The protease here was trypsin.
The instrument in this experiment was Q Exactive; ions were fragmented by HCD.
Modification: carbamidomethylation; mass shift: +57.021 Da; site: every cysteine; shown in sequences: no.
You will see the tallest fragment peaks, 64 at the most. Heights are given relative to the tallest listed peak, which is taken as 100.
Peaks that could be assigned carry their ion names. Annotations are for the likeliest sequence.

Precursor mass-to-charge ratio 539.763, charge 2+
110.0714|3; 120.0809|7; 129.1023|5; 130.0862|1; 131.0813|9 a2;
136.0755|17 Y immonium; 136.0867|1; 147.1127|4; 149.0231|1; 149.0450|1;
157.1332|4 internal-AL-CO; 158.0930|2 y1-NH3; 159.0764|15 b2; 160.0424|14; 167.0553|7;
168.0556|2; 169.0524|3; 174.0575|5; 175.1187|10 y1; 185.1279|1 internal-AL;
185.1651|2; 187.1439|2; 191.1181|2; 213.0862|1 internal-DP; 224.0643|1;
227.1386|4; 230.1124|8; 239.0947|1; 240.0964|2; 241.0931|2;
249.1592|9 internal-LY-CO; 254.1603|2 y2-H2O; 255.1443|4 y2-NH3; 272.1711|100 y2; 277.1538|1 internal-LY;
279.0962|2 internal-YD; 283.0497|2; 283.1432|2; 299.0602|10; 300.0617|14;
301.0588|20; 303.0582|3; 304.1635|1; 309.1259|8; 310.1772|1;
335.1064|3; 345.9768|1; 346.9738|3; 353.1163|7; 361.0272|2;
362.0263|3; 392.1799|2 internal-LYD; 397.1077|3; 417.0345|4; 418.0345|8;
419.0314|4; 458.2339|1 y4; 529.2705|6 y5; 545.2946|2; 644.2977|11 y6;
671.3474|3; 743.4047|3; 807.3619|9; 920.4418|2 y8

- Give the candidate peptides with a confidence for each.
  SALYDAADPR (confidence 0.99)

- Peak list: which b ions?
  b2.

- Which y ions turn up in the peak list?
  y1, y2, y4, y5, y6 and y8.